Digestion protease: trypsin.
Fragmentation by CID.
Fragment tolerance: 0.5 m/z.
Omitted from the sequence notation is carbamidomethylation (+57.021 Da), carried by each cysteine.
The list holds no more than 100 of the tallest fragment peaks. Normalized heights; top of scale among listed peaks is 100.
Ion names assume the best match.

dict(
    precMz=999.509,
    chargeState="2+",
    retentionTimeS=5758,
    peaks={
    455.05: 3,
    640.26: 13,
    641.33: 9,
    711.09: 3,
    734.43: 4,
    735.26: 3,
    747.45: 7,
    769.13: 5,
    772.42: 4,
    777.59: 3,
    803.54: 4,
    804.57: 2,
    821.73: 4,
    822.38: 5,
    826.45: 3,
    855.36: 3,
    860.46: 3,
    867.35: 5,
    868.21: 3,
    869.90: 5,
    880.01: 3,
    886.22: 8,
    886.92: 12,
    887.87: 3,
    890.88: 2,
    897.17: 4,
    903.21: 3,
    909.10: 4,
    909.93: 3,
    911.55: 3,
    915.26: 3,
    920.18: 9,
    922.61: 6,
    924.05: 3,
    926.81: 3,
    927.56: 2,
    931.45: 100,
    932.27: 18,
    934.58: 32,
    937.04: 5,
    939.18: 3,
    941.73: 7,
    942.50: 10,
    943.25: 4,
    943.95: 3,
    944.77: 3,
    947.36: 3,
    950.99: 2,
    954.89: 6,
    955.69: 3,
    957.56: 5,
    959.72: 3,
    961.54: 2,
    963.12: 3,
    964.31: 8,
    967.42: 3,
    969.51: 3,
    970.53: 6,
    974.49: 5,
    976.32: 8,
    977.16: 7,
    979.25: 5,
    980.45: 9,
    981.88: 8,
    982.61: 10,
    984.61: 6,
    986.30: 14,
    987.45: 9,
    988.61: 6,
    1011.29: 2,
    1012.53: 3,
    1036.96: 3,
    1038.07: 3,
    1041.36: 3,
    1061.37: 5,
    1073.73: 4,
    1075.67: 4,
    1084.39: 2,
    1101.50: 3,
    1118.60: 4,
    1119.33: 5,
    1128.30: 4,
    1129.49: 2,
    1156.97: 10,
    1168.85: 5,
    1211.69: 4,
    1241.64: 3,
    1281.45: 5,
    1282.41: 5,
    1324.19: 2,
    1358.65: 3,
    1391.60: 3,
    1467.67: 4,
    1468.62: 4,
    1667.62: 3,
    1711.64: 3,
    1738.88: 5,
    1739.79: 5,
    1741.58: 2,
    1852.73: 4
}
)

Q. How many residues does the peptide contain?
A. Peptide length = 17 residues.

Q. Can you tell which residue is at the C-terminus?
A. Lysine (K).

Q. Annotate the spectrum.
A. 455.05 b(4) | 640.26 b(6) | 886.92 y(15)^2+ | 986.30 y(8) | 987.45 y(8) iso1 | 1012.53 b(9) | 1101.50 y(9) | 1281.45 b(11) | 1282.41 b(11) iso1 | 1358.65 y(11) | 1467.67 b(12) | 1468.62 b(12) iso1 | 1738.88 b(15) | 1739.79 b(15) iso1

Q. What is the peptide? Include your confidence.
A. {"(pyro)-QDEVNAAWDRLWSLALK": 0.99}

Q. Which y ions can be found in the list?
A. y8, y9, y11 and y15.